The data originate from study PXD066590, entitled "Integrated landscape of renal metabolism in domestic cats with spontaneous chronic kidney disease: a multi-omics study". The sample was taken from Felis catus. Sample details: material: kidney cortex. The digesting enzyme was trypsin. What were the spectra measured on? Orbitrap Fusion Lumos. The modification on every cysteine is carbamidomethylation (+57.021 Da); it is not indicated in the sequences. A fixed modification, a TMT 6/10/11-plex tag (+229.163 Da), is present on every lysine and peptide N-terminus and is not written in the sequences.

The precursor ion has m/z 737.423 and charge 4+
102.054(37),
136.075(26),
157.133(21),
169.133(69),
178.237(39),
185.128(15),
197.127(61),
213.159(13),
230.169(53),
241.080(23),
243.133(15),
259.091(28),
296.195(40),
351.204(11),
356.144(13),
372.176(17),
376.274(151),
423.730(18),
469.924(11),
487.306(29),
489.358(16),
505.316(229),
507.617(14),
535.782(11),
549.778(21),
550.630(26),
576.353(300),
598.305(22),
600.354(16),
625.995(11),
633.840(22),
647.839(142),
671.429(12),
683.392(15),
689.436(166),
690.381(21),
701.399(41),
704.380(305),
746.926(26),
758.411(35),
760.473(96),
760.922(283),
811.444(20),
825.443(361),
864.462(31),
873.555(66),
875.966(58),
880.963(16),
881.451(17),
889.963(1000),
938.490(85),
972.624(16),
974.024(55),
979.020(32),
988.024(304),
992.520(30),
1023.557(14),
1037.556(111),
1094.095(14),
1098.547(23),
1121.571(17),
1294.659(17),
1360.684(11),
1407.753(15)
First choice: AWRDPNEPVLLEEPVVLALAEK (near certain, 99%)
PTMs: only the fixed ones | Molecular formula: C130[13C]8H222N30[15N]2O38 | Monoisotopic mass: 2945.6632 Da | Share of listed intensity explained: 88% | Bonds covered: 16 of 21 | Species: Felis catus | Precursor neutral mass: 2945.663 Da | Stretches of unproven order: A1-D4, P5-E7
Assignments: 376.274 (y1) | 505.316 (y2) | 576.353 (y3) | 689.436 (y4) | 760.473 (y5) | 873.555 (y6) | 972.624 (y7) | 758.411 (b4) | 1098.547 (b7) | 549.778 (b7++) | 598.305 (b8++) | 1294.659 (b9) | 647.839 (b9++) | 1407.753 (b10) | 704.380 (b10++) | 760.922 (b11++) | 825.443 (b12++) | 889.963 (b13++) | 938.490 (b14++) | 988.024 (b15++) | 1037.556 (b16++) | 1094.095 (b17++) | 487.306 (y2-H2O) | 671.429 (y4-H2O) | 880.963 (b13-H2O++) | 881.451 (b13-NH3++) | 979.020 (b15-H2O++) | 157.133 (internal-LA-CO) | 169.133 (internal-PV-CO) | 185.128 (internal-LA) | 197.127 (internal-PV) | 213.159 (internal-VL) | 241.080 (internal-EE-H2O) | 243.133 (internal-LE) | 259.091 (internal-EE) | 296.195 (internal-PVV) | 356.144 (internal-EEP) | 372.176 (internal-LEE) | 102.054 (imm(E)) | 230.169 (whole tag)